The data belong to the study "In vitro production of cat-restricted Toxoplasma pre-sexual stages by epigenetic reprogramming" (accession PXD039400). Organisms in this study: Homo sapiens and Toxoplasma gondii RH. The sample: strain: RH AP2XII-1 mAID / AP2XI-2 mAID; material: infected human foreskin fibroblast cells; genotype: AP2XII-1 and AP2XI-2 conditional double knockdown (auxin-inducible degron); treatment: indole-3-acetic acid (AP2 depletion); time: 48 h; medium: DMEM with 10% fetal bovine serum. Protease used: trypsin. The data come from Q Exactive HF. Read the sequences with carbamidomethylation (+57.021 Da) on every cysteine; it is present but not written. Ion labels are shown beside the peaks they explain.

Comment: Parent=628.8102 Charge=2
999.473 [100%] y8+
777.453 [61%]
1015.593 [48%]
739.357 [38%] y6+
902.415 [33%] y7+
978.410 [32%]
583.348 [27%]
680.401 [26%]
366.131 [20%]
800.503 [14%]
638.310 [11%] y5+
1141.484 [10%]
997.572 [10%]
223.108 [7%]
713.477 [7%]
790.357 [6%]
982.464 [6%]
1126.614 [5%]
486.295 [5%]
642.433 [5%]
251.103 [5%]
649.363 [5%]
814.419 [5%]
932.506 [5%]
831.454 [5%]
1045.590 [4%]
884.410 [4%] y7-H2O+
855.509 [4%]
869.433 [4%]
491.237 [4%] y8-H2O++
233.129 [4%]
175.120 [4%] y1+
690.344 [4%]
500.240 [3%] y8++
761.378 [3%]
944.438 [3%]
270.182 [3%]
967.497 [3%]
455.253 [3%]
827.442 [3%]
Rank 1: ASVPYTCGVFR
Chance of being right: 99%
Next best: nothing close
Mass error: +3.1 ppm
Share of listed intensity explained: 36%
Backbone bonds with an ion: 5 of 10
Taxon: Toxoplasma gondii
Precursor neutral mass: 1255.606 Da